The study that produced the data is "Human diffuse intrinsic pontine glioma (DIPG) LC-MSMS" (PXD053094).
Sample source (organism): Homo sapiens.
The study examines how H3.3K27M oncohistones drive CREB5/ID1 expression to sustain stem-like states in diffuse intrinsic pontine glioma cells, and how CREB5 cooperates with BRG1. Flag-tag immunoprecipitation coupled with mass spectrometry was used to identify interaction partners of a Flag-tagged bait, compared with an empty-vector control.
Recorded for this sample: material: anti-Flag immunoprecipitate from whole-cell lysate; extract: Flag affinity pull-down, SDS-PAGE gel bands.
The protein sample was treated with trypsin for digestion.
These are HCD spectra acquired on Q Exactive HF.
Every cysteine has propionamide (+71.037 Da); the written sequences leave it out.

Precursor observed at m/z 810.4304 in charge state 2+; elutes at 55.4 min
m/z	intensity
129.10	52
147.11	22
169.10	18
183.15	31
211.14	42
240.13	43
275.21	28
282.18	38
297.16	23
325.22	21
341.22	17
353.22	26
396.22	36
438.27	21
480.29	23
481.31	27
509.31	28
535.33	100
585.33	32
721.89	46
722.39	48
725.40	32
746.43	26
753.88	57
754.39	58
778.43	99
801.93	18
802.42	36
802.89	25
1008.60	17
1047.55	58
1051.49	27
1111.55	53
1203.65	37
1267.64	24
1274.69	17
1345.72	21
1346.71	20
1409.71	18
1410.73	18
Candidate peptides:
- LPAAGVGDM[Oxidation]VM[Oxidation]ATVKK	90%
Modifications: oxidation on M9 and oxidation on M11
Molecular formula: C69H122N18O22S2
Cleavages seen: 7 of 15
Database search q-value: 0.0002
Protein: Large ribosomal subunit protein uL14 (RPL23, P62829)
Protein positions: 52-67
Precursor neutral mass: 1618.846 Da
Stretches of unproven order: G5-V6, G7-V14
Peak assignments: y1-H2O = 129.10, y1 = 147.11, a2 = 183.15, b2 = 211.14, int(PAA) = 240.13, y2 = 275.21, b3 = 282.18, int(PAAG) = 297.16, a4 = 325.22, b4 = 353.22, int(PAAGV) = 396.22, a6 = 481.31, b6 = 509.31, y15-CH4SO^2+ = 721.89, y15-CH4SO^2+ isotope = 722.39, y15^2+ = 753.88, y15^2+ isotope = 754.39, p-CH4SO^2+ = 778.43, y10-CH4SO = 1047.55, y10 = 1111.55, y12-CH4SO = 1203.65, y12 = 1267.64, y13-CH4SO = 1274.69, y14 = 1409.71